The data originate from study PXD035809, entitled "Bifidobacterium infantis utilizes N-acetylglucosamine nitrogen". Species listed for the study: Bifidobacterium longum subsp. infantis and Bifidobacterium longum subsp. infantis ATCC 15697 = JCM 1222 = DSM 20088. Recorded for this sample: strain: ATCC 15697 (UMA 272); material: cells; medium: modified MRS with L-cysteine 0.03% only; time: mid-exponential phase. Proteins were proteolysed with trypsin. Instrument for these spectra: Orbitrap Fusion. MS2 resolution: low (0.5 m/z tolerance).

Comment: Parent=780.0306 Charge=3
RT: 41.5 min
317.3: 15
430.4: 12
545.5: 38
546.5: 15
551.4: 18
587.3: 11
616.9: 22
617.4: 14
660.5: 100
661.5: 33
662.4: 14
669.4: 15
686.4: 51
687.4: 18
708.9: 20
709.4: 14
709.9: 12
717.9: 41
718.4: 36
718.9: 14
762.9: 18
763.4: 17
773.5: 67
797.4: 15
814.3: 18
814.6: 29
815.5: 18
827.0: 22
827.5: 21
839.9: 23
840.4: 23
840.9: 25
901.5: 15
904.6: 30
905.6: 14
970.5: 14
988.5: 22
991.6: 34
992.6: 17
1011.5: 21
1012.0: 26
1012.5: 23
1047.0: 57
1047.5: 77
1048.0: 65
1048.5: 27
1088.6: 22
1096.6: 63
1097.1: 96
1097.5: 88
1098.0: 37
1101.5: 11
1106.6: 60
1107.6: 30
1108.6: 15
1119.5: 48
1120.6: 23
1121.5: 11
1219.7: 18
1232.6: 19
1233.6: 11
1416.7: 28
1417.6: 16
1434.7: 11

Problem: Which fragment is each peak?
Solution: 317.3 [y3 +AVK], 430.4 [y4 +L], 545.5 [y5 +D], 660.5 [y6 +D], 773.5 [y7 +I], 904.6 [y8 +M], 991.6 [y9 +S], 1106.6 [y10 +D], 1219.7 [y11 +I], 762.9 [y14^2 +SSM], 827.0 [y15^2 +Q], 587.3 [b5], 686.4 [b6 +V], 814.6 [b7 +Q], 901.5 [b8 +S], 988.5 [b9 +S], 1119.5 [b10 +M], 1232.6 [b11 +I], 616.9 [b11^2], 1434.7 [b13 +DS], 717.9 [b13^2], 839.9 [b15^2 +MI], 1011.5 [b18^2 +DDL], 1047.0 [b19^2 +A], 1096.6 [b20^2 +V], 669.4 [b6-NH3], 797.4 [b7-NH3], 970.5 [b9-H2O], 1101.5 [b10-H2O], 551.4 [b10-H2O^2], 1416.7 [b13-H2O], 708.9 [b13-H2O^2], 546.5 [y5 iso1], 661.5 [y6 iso1], 687.4 [b6 iso1], 815.5 [b7 iso1], 905.6 [y8 iso1], 992.6 [y9 iso1], 1107.6 [y10 iso1], 1120.6 [b10 iso1], 1233.6 [b11 iso1], 1417.6 [b13-H2O iso1]

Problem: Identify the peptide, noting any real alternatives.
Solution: LEDNDVQSSMIDSMIDDLAVK (confidence 0.99)

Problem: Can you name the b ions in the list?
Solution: b5, b6, b7, b8, b9, b10, b11, b13, b15, b18, b19 and b20.

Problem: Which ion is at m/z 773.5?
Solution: The signal at m/z 773.5 corresponds to y7, namely the last 7 residues (IDDLAVK), charge 1+.

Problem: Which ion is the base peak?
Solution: m/z 660.5 is labelled y6, which refers to the last 6 residues (DDLAVK), charge 1+.